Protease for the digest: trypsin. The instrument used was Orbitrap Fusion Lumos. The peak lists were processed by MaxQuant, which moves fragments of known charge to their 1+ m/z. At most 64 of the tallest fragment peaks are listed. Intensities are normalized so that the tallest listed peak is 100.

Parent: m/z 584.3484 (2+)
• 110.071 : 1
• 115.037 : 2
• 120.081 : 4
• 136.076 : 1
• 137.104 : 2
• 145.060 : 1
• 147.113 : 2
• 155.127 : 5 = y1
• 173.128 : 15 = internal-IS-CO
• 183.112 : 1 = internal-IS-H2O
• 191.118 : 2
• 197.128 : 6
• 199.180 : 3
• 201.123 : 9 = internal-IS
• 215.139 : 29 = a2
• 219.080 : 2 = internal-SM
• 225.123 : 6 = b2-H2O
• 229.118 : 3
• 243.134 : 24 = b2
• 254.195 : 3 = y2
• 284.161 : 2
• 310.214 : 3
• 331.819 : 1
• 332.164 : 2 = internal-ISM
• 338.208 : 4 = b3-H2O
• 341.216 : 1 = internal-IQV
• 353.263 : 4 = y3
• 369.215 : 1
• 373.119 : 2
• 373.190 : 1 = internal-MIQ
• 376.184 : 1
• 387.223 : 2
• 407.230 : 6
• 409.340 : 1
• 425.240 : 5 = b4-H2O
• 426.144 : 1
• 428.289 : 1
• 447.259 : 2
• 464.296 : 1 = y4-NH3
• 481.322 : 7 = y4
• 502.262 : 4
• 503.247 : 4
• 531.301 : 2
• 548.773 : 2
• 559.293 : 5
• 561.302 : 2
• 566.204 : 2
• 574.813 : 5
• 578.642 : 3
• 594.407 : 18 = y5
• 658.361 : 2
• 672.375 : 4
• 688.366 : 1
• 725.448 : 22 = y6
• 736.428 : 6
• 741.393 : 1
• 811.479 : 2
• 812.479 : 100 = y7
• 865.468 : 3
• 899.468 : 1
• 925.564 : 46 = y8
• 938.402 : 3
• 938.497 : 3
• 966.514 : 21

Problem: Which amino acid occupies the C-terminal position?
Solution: Residue: lysine (K).

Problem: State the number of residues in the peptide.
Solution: A total of 10 residues.

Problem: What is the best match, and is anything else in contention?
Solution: ELISMIQVVK[Label:13C(6)15N(2)]
Estimated confidence: near certain, 99%

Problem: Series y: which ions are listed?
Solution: y1, y2, y3, y4, y5, y6, y7 and y8.